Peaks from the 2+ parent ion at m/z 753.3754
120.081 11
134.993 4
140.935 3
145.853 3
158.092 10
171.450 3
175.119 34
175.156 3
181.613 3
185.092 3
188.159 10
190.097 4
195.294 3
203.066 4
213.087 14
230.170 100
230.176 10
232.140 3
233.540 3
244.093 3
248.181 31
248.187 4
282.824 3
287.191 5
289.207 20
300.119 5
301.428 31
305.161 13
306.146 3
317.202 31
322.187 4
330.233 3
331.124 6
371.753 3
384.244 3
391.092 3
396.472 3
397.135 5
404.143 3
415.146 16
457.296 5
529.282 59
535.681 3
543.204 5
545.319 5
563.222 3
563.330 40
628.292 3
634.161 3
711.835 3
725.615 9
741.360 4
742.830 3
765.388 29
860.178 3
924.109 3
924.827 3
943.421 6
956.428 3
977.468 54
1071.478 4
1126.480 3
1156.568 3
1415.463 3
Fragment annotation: 230.170 (tag ion); 529.282 (b3); 977.468 (y8); 563.330 (y4); 175.119 (y1); 317.202 (b1); 765.388 (y6); 289.207 (a1); 415.146 (int(DPDS)); 213.087 (int(PD)); 305.161 (y2-NH3); 120.081 (immonium F); 158.092 (y1-NH3); 331.124 (int(SDQ)); 943.421 (b7); 543.204 (int(PDSDQ)); 545.319 (y4-H2O); 300.119 (int(PDS)); 1071.478 (b8); 741.360 (b5); 322.187 (y2); 203.066 (int(DS)); 185.092 (int(PD-CO)); 244.093 (int(DQ))
Top hit: [TMT6plex]-SPDPDSDQLFR, confident, 99%
Calculated mass: 1504.7361 Da; Precursor error: +0.1 ppm; Cleavages seen: 7 of 10; Protein match: Ryanodine receptor 3 (Ryr3, A2AGL3); Position in protein: 3281-3291; Protein's organism: Mus musculus; Precursor neutral mass: 1504.736 Da; Residues whose order the peaks leave open: P2-D3, P4-D5, S6-D7

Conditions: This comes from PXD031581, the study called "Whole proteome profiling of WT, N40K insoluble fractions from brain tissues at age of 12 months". Source organism: Mus musculus. Insoluble proteome of hippocampus from 12-month-old wild-type and N40K transgenic mice (splicing-related Alzheimer's disease model) was profiled to find protein changes in insoluble fractions. Samples were TMT-multiplexed and fractionated by basic pH reverse-phase chromatography before LC-MS/MS. Sample conditions: run type: fraction series; material: hippocampus; time: 12 months of age; extract: RIPA-insoluble fraction (8 M urea, 2% SDS); tmt mix: wild type and N40K transgenic; fraction: 25. Digestion protease: trypsin. The instrument in this experiment was Q Exactive HF; ions were fragmented by HCD.